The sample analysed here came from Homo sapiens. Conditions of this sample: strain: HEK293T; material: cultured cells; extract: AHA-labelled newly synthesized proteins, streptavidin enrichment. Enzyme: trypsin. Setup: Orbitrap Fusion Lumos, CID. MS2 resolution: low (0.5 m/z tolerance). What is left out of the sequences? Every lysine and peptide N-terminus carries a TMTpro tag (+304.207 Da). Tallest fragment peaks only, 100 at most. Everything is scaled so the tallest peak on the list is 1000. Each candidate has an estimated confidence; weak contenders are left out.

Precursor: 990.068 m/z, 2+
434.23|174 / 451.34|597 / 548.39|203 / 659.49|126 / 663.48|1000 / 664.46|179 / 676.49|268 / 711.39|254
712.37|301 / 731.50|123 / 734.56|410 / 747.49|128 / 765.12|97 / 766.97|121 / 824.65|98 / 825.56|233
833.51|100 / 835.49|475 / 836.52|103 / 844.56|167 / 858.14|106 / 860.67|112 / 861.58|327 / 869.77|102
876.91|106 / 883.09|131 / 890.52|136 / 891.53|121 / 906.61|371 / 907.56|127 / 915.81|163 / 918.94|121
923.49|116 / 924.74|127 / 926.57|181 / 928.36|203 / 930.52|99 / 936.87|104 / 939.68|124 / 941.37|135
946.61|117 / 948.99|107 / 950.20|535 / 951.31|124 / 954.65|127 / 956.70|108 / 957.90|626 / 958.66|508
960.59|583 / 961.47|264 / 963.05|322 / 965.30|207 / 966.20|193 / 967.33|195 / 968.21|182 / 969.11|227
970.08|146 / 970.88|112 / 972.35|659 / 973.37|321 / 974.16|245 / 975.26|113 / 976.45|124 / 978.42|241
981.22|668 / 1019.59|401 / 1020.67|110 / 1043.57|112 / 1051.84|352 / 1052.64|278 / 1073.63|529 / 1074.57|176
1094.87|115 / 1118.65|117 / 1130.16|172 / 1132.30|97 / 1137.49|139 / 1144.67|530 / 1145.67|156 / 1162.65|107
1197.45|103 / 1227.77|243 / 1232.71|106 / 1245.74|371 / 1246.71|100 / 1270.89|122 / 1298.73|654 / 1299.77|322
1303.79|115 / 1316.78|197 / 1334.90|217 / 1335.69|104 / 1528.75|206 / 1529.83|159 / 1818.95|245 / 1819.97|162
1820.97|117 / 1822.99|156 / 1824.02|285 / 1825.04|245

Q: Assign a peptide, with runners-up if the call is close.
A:
1) ELEANVLATAPDK, probability 99%

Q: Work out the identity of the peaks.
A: b1 = 434.23, y1 = 451.34, y2-H2O = 548.39, y3 = 663.48, y3 iso1 = 664.46, b3 = 676.49, y4 = 734.56, b4 = 747.49, a5 = 833.51, y5 = 835.49, y5 iso1 = 836.52, b5-NH3 = 844.56, b5 = 861.58, y6 = 906.61, y6 iso1 = 907.56, b6 = 960.59, b6 iso1 = 961.47, p-H2O 2+ = 981.22, y7 = 1019.59, y7 iso1 = 1020.67, b7 = 1073.63, b7 iso1 = 1074.57, y8 = 1118.65, b8 = 1144.67, b8 iso1 = 1145.67, b9-H2O = 1227.77, y9 = 1232.71, b9 = 1245.74, b9 iso1 = 1246.71, b10-H2O = 1298.73, b10-H2O iso1 = 1299.77, y10 = 1303.79, b10 = 1316.78

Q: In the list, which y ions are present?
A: y1, y3, y4, y5, y6, y7, y8, y9 and y10.

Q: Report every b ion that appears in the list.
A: b1, b3, b4, b5, b6, b7, b8, b9 and b10.